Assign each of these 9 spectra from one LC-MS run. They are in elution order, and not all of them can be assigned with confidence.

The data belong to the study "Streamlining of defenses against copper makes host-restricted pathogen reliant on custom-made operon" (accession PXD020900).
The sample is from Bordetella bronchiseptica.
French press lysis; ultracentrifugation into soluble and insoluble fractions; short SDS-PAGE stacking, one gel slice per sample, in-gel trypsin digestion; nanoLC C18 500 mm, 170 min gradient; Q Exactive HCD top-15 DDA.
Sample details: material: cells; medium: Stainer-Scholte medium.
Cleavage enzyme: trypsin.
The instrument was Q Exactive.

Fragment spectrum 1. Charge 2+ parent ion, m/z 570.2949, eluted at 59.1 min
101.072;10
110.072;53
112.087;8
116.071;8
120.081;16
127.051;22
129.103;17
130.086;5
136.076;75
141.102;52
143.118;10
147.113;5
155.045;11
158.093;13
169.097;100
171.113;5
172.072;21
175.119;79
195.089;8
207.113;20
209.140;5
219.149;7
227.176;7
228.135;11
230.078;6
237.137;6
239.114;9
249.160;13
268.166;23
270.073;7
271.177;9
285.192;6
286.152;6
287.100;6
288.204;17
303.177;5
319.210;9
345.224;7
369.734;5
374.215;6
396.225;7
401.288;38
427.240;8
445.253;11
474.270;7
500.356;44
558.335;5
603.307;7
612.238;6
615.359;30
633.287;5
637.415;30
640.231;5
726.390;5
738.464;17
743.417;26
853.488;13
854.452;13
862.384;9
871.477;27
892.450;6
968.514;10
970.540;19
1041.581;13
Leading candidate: GNDDTHVILR [0.99]
Chemical formula: C47H78N16O17; Bonds covered: 8 of 9; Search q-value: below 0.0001; Residues the ladder does not order: G1-N2
Fragment assignments: 175.119 y_1, 288.204 y_2, 401.288 y_3, 500.356 y_4, 637.415 y_5, 319.210 y_5^2+, 738.464 y_6, 369.734 y_6^2+, 853.488 y_7, 968.514 y_8, 172.072 b_2, 287.100 b_3, 640.231 b_6, 158.093 y_1-NH3, 271.177 y_2-NH3, 155.045 b_2-NH3, 270.073 b_3-NH3, 612.238 a_6, 110.072 immonium H, 112.087 immonium R-NH3

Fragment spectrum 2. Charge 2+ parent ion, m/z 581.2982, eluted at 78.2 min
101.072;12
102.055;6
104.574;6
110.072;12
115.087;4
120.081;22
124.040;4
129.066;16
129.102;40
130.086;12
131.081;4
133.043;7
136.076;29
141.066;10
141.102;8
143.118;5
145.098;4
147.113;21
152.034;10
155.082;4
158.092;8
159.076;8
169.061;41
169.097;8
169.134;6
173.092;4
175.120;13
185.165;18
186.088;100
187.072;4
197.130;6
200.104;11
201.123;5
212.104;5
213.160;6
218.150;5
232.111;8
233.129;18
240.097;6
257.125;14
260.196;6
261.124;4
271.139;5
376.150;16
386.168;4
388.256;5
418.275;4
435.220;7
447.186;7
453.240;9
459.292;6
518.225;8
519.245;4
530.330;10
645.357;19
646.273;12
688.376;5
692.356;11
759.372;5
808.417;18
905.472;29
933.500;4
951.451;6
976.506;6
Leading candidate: GQAPYDAAQIK [0.99]
Chemical formula: C51H80N14O17; Bonds covered: 9 of 10; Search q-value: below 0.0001; Residues the ladder does not order: G1-Q2
Fragment assignments: 147.113 y_1, 260.196 y_2, 388.256 y_3, 459.292 y_4, 530.330 y_5, 645.357 y_6, 808.417 y_7, 905.472 y_8, 453.240 y_8^2+, 976.506 y_9, 186.088 b_2, 257.125 b_3, 129.102 y_1-H2O, 130.086 y_1-NH3, 169.061 b_2-NH3, 240.097 b_3-NH3, 158.092 a_2, 141.102 int(AP-CO), 159.076 int(DA-CO), 169.097 int(AP), 187.072 int(DA), 200.104 int(QA), 233.129 int(PY-CO), 261.124 int(PY), 271.139 int(AAQ), 376.150 int(PYD), 386.168 int(DAAQ), 447.186 int(APYD), 518.225 int(PYDAA), 101.072 immonium Q, 136.076 immonium Y

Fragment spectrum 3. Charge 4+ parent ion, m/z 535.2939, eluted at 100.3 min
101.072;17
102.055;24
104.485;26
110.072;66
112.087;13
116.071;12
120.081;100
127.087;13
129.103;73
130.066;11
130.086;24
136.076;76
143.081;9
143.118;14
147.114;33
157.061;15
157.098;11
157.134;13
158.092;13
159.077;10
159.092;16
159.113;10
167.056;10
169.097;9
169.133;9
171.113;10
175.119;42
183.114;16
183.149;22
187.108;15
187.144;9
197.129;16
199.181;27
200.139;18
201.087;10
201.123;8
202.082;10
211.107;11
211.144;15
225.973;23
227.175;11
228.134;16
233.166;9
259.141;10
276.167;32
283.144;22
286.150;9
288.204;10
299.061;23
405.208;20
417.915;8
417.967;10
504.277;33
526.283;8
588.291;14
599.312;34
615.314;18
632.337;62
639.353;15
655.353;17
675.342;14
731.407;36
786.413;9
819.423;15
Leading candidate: ERKPVASVSNEPLVQVETR [0.90]
Chemical formula: C91H156N28O31; Bonds covered: 8 of 18; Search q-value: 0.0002; Residues the ladder does not order: E1-R2, K3-E11, P12-L13
Fragment assignments: 175.119 y_1, 276.167 y_2, 405.208 y_3, 504.277 y_4, 632.337 y_5, 731.407 y_6, 286.150 b_2, 599.312 b_11^2+, 655.353 b_18^3+, 158.092 y_1-NH3, 259.141 y_2-NH3, 615.314 y_5-NH3, 526.283 b_10-NH3^2+, 102.055 a_1, 101.072 immonium Q, 112.087 immonium R-NH3

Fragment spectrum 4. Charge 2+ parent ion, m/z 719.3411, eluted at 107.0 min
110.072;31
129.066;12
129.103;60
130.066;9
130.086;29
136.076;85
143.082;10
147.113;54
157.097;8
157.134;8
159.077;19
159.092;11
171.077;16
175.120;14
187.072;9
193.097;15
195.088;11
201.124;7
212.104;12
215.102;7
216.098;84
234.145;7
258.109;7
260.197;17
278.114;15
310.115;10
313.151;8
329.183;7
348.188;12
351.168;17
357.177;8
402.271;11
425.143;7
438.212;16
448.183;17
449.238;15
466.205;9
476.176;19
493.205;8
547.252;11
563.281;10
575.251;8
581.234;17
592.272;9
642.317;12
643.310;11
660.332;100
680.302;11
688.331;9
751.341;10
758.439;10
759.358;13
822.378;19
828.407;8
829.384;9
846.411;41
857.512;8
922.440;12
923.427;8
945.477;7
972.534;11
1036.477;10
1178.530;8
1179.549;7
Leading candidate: TGGYNVWPNTNSK [0.99]
Chemical formula: C63H92N18O21; Bonds covered: 10 of 12; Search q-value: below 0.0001; Residues the ladder does not order: T1-G2, Y4-N5
Fragment assignments: 147.113 y_1, 234.145 y_2, 348.188 y_3, 449.238 y_4, 563.281 y_5, 660.332 y_6, 846.411 y_7, 945.477 y_8, 159.077 b_2, 216.098 b_3, 493.205 b_5, 592.272 b_6, 129.103 y_1-H2O, 130.086 y_1-NH3, 642.317 y_6-H2O, 643.310 y_6-NH3, 828.407 y_7-H2O, 829.384 y_7-NH3, 476.176 b_5-NH3, 575.251 b_6-NH3, 212.104 int(PN), 278.114 int(YN), 313.151 int(PNT), 136.076 immonium Y, 159.092 immonium W
Further peaks fit a co-eluting peptide: GVDGHDVAAVDAAIK/2 at m/z 719.37, with 157.097 b_2, 260.197 y_2, 402.271 y_4, 466.205 b_5, 581.234 b_6, 680.302 b_7, 751.341 b_8, 758.439 y_8, 822.378 b_9, 857.512 y_9, 972.534 y_10, 1036.477 b_11

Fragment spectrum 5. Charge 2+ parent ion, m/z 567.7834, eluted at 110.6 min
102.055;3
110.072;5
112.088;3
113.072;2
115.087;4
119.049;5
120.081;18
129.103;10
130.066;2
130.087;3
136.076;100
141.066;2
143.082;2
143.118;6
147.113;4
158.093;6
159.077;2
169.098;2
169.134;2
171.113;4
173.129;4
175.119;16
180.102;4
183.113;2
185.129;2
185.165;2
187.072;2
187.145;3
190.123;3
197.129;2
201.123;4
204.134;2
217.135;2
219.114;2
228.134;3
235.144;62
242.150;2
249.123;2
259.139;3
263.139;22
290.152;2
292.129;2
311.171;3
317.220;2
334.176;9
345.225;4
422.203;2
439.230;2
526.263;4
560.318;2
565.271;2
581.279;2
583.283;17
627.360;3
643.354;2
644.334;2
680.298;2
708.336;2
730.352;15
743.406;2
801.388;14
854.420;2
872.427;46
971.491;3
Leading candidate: YVAAFGSYTR [0.99]
Chemical formula: C53H75N13O15; Bonds covered: 8 of 9; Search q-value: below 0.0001; Residues the ladder does not order: Y8-T9
Fragment assignments: 175.119 y_1, 439.230 y_3, 526.263 y_4, 583.283 y_5, 730.352 y_6, 801.388 y_7, 872.427 y_8, 971.491 y_9, 263.139 b_2, 334.176 b_3, 158.093 y_1-NH3, 259.139 y_2-NH3, 422.203 y_3-NH3, 565.271 y_5-H2O, 854.420 y_8-H2O, 235.144 a_2, 115.087 int(AA-CO), 143.082 int(AA), 143.118 int(VA-CO), 171.113 int(VA), 219.114 int(AF), 242.150 int(VAA), 290.152 int(AAF), 292.129 int(FGS), 112.088 immonium R-NH3, 120.081 immonium F, 136.076 immonium Y

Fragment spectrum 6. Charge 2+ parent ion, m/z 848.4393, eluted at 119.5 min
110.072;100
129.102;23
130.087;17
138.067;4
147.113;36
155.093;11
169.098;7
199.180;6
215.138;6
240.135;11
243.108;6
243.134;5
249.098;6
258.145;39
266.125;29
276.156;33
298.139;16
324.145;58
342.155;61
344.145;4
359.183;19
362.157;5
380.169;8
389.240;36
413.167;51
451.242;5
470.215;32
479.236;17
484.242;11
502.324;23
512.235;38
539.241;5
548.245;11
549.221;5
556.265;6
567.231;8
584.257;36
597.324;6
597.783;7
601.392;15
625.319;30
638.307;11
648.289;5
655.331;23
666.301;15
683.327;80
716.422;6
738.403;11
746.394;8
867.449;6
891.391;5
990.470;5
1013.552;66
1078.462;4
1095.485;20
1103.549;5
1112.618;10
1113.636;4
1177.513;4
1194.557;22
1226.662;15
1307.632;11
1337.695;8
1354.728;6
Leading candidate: GFHQNVPAEDVIIEK [0.99]
Chemical formula: C76H118N20O24; Bonds covered: 11 of 14; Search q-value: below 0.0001; Residues the ladder does not order: G1-F2, P7-E9
Fragment assignments: 147.113 y_1, 276.156 y_2, 389.240 y_3, 502.324 y_4, 601.392 y_5, 716.422 y_6, 1013.552 y_9, 1112.618 y_10, 1226.662 y_11, 1354.728 y_12, 746.394 y_13^2+, 342.155 b_3, 470.215 b_4, 584.257 b_5, 683.327 b_6, 1095.485 b_10, 548.245 b_10^2+, 1194.557 b_11, 597.783 b_11^2+, 1307.632 b_12, 129.102 y_1-H2O, 130.087 y_1-NH3, 258.145 y_2-H2O, 1337.695 y_12-NH3, 324.145 b_3-H2O, 567.231 b_5-NH3, 666.301 b_6-NH3, 1078.462 b_10-NH3, 539.241 b_10-H2O^2+, 556.265 a_5, 655.331 a_6, 169.098 int(PA), 215.138 int(IE-CO), 243.108 int(QN), 243.134 int(IE), 266.125 int(HQ), 298.139 int(PAE), 344.145 int(EDV), 380.169 int(HQN), 413.167 int(PAED), 479.236 int(HQNV), 512.235 int(PAEDV), 625.319 int(PAEDVI), 110.072 immonium H

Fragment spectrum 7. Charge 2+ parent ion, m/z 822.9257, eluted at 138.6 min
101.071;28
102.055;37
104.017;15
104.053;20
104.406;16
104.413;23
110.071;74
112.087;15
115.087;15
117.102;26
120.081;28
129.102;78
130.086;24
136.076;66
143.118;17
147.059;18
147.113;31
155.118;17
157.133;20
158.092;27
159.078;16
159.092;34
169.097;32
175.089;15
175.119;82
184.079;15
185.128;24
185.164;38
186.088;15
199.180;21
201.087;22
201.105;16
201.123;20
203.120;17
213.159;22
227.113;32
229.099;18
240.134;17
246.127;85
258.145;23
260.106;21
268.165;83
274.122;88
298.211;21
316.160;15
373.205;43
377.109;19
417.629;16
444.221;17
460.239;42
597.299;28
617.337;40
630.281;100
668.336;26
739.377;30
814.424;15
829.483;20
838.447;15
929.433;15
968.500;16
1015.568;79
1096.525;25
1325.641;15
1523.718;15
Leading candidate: SRAEADWLVGINGTR [0.90]
Chemical formula: C70H113N23O23; Bonds covered: 6 of 14; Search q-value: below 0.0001; Residues the ladder does not order: S1-E4, A5-D6, G10-T14
Fragment assignments: 175.119 y_1, 617.337 y_6, 829.483 y_8, 1015.568 y_9, 444.221 b_4, 630.281 b_6, 929.433 b_8, 158.092 y_1-NH3, 316.160 y_3-NH3, 227.113 b_2-NH3, 814.424 precursor-NH3^2+, 102.055 immonium E, 112.087 immonium R-NH3, 159.092 immonium W

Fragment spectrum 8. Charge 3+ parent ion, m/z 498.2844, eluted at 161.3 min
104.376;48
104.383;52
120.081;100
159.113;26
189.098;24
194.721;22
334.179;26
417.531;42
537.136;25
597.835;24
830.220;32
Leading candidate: VSFVLTESLDVKR [0.60]; none of these [0.40]
Fragment assignments: 334.179 b_3, 159.113 a_2, 120.081 immonium F

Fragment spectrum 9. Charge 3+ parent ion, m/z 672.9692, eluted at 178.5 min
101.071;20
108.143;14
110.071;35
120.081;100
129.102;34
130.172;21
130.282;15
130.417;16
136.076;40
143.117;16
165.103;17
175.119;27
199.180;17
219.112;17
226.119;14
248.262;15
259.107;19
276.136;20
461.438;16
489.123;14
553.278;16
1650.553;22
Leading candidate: FQFAETGPDDIENYTNR [0.60]; none of these [0.40]
Fragment assignments: 175.119 y_1, 553.278 y_4, 276.136 b_2, 259.107 b_2-NH3, 219.112 int(FA), 101.071 immonium Q, 120.081 immonium F, 136.076 immonium Y